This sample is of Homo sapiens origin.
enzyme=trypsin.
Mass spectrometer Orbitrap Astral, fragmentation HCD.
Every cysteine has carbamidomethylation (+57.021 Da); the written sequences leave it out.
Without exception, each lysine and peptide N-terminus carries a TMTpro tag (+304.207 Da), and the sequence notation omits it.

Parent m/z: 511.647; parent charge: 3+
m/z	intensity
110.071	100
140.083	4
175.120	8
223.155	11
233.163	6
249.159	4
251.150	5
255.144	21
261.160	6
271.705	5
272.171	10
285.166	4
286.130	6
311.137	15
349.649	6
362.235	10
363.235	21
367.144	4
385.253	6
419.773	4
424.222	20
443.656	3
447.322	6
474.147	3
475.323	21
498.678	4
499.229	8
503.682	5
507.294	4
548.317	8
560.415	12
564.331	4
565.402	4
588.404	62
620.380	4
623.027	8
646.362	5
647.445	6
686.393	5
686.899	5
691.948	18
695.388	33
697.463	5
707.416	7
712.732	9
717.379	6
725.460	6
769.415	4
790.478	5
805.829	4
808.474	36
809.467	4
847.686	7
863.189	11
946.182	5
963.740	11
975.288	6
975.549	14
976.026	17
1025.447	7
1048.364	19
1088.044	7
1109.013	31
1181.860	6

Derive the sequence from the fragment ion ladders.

With m/z 511.647 and charge 3+, the precursor has a neutral mass of 1531.919 Da.

The y ladder begins at 19.018 (water plus a proton) and is read from the C-terminus:
y1 175.120: +156.102 = R
y2 272.171: +97.051 = P
y3 385.253: +113.082 = L/I
y4 548.317: +163.064 = Y
y5 695.388: +147.071 = F
y6 808.474: +113.086 = L/I
From the last y ion up to MH+: 724.45 = residues not identified by this step

b series, reading in from the N-terminus, initial value a proton (1.007):
b1 362.235: +361.228 = G with the terminal +304.21
b2 475.323: +113.088 = L/I
b3 588.404: +113.081 = L/I
b4 725.460: +137.056 = H

Assigned peptide GLLHIFYIPR, theoretical mass 1531.920 Da. The steps do not tell L from I, so the letters chosen there are not shown by the ladders.

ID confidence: secure
Interpreted peaks:
mz,ion
110.071,imm H
588.404,b3
808.474,y6
695.388,y5
255.144,y2-NH3
475.323,b2
363.235,b4(2+)
424.222,int IFY
311.137,int FY
560.415,a3
223.155,int LH-CO
272.171,y2
362.235,b1
175.120,y1
548.317,y4
261.160,int IF
233.163,int IF-CO
725.460,b4
447.322,a2
385.253,y3
697.463,a4
251.150,int LH
419.773,b5(2+)